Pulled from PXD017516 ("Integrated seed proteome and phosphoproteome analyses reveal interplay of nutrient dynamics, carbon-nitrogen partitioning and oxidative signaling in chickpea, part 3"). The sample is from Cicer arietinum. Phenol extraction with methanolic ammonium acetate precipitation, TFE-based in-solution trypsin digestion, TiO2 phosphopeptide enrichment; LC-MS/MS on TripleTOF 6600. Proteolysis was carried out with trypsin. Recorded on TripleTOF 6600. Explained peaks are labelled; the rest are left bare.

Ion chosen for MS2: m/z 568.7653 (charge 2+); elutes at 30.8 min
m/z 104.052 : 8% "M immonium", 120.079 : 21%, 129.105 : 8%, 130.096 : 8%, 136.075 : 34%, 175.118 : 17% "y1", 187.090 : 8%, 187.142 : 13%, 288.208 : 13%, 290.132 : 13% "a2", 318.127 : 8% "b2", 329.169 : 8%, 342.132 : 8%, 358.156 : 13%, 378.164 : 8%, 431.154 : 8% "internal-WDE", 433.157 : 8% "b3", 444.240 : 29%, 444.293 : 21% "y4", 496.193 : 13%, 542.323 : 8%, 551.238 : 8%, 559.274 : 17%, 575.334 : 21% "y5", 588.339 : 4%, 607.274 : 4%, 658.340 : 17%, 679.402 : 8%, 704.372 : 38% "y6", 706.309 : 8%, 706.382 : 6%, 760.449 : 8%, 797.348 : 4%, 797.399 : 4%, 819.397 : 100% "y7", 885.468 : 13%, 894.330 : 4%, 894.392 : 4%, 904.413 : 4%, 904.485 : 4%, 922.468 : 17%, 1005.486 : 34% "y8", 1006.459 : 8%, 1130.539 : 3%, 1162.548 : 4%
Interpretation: MWDEMGLVR (prob. 0.99)
Modifications: none | Monoisotopic mass: 1135.5154 Da | Error: +0.5 ppm | Explained intensity: 44% | Bond coverage: 6 of 8 | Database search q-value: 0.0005 | Protein: Developmentally-regulated G-protein 2 (LOC101503677, A0A1S2YVA4) | Protein positions: 283-291 | Protein's organism: Cicer arietinum | Precursor neutral mass: 1135.516 Da